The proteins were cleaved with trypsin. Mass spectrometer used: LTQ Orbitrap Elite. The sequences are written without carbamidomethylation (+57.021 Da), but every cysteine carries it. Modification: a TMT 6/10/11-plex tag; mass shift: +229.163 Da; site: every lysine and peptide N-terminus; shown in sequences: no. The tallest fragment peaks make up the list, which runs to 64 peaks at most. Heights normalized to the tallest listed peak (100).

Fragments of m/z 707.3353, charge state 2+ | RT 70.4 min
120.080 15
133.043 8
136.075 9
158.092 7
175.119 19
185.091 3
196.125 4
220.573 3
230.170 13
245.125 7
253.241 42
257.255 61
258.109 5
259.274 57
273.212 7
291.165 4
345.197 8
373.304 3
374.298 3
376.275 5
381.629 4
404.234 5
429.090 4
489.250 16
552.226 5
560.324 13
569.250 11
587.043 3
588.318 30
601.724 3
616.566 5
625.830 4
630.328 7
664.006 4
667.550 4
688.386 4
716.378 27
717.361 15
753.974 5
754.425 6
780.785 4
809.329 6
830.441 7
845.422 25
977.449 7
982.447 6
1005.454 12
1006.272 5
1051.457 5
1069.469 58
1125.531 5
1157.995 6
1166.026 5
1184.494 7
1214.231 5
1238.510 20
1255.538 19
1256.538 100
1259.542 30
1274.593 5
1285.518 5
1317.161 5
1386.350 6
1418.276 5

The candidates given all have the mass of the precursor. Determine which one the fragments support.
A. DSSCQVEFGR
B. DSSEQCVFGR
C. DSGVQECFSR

Choose C, DSGVQECFSR.

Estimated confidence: 99%
Fragment ions: 120.080 (F immonium), 133.043 (C(cam) immonium), 158.092 (y1-NH3), 175.119 (y1), 230.170 (cleaved tag), 245.125 (y2-NH3), 345.197 (b1), 404.234 (a2), 489.250 (b3), 552.226 (y4-NH3), 560.324 (a4), 569.250 (y4), 588.318 (b4), 688.386 (a5), 716.378 (b5), 809.329 (y6-NH3), 845.422 (b6), 977.449 (a7), 982.447 (y8), 1005.454 (b7), 1051.457 (y9-H2O), 1069.469 (y9)